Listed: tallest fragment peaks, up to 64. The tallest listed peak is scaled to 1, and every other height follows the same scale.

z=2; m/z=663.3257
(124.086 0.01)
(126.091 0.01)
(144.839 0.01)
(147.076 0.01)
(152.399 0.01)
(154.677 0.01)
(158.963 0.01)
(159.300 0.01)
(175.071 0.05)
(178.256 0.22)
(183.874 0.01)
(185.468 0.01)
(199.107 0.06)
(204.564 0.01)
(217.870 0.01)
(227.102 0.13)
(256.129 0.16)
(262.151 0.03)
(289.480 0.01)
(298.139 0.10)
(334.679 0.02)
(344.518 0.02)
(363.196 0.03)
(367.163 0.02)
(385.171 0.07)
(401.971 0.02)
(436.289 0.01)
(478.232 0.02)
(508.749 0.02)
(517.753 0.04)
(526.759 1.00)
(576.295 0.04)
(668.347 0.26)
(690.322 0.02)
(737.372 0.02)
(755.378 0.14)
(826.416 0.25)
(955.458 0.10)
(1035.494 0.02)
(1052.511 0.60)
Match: SSVPEASPAHTSR (99%)
Formula: C54H88N18O21
Calculated mass: 1324.6371 Da
Bond coverage: 8 of 12
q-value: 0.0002
Protein: Acyl-CoA dehydrogenase family member 10 (ACAD10, Q6JQN1)
Observed mass: 1324.637 Da
Peptide ends: one end was not made by the enzyme
Order not fixed by the main ion series: P8-H10, S12-R13
Explained peaks:
147.08  a2
175.07  b2
199.11  int. PE-CO
227.10  int. PE
256.13  b3-H2O
262.15  y2
298.14  int. PEA
334.68  y6^2+
363.20  y3
385.17  int. PEAS
478.23  y9^2+
517.75  y10-H2O^2+
526.76  y10^2+
576.30  y11^2+
668.35  y6
737.37  y7-H2O
755.38  y7
826.42  y8
955.46  y9
1035.49  y10-NH3
1052.51  y10

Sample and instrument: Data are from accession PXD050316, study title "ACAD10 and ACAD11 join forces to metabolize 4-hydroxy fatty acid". The sample comes from Homo sapiens. Sample conditions: material: cell lysate affinity pull-down; extract: anti-HA pull-down. enzyme=trypsin. Fragmentation: HCD; instrument: Orbitrap Fusion Lumos.